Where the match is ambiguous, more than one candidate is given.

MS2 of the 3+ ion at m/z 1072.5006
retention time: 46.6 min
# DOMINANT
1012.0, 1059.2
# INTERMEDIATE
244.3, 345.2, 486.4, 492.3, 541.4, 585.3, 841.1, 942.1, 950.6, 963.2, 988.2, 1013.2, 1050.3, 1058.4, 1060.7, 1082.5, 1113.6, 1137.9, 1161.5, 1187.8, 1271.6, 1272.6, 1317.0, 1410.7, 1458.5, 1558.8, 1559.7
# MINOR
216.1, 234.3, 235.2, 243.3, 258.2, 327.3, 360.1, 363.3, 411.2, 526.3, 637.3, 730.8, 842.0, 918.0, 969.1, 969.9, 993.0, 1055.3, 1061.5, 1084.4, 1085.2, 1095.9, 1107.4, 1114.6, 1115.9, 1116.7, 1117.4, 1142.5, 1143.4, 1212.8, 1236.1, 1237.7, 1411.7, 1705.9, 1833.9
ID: FSQEYESIDPGQQFTWENSNLEVNKPK selected as M+1 (moderate); else FSQEYESIDPGQQ[+0.9840]FTWENSNLEVNKPK (very low)
Precursor neutral mass: 3214.480 Da (M+1 peak)
Peak labels for the leading candidate: 244.3: y2 | 345.2: b3-H2O | 363.3: b3 | 486.4: y4 | 492.3: b4 | 637.3: b5-H2O | 1058.4: y18²⁺ | 1082.5: b9-NH3 | 1137.9: b19²⁺ | 1271.6: y11 or y22-H2O²⁺ | 1558.8: y13 | 1559.7: y13 isotope | 1705.9: y14 | 1833.9: y15

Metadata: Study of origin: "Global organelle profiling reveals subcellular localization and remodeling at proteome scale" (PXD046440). The study covers Homo sapiens and Human coronavirus OC43. Conditions of this sample: strain: HEK293; material: cells. The proteins underwent trypsin digestion. Precursors were fragmented using HCD; instrument: Orbitrap Fusion Lumos. The fragment scans are low resolution (about ±0.5 m/z).